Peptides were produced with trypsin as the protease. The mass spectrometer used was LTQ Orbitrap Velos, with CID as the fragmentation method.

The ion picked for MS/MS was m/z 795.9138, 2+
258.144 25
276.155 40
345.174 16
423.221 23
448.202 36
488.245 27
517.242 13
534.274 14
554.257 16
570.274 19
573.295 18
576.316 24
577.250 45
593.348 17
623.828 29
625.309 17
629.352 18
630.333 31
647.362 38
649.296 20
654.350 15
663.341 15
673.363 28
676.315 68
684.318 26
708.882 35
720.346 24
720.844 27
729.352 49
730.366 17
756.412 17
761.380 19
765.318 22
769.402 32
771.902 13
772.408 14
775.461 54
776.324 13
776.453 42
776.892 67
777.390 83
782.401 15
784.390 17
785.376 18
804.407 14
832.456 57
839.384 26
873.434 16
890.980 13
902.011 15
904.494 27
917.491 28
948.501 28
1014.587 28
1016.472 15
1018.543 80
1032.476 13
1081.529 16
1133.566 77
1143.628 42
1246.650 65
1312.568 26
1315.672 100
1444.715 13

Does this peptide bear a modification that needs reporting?
Reportable modification: yes; deamidation on Q14.

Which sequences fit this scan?
SSAVLDTLKVEGDQ[+0.9840]K (prob. 0.99)

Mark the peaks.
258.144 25 y2-H2O
276.155 40 y2
345.174 16 b4
423.221 23 unassigned
448.202 36 y4
488.245 27 unassigned
517.242 13 unassigned
534.274 14 unassigned
554.257 16 unassigned
570.274 19 unassigned
573.295 18 unassigned
576.316 24 unassigned
577.250 45 y5
593.348 17 unassigned
623.828 29 y11(2+)
625.309 17 unassigned
629.352 18 unassigned
630.333 31 unassigned
647.362 38 unassigned
649.296 20 unassigned
654.350 15 unassigned
663.341 15 unassigned
673.363 28 y12(2+)
676.315 68 y6
684.318 26 unassigned
708.882 35 y13(2+)
720.346 24 unassigned
720.844 27 unassigned
729.352 49 unassigned
730.366 17 unassigned
756.412 17 unassigned
761.380 19 unassigned
765.318 22 unassigned
769.402 32 b8-H2O
771.902 13 unassigned
772.408 14 unassigned
775.461 54 unassigned
776.324 13 unassigned
776.453 42 unassigned
776.892 67 unassigned
777.390 83 unassigned
782.401 15 unassigned
784.390 17 unassigned
785.376 18 unassigned
804.407 14 y7
832.456 57 unassigned
839.384 26 unassigned
873.434 16 unassigned
890.980 13 unassigned
902.011 15 unassigned
904.494 27 unassigned
917.491 28 y8
948.501 28 unassigned
1014.587 28 b10
1016.472 15 unassigned
1018.543 80 y9
1032.476 13 unassigned
1081.529 16 unassigned
1133.566 77 y10
1143.628 42 b11
1246.650 65 y11
1312.568 26 unassigned
1315.672 100 b13
1444.715 13 b14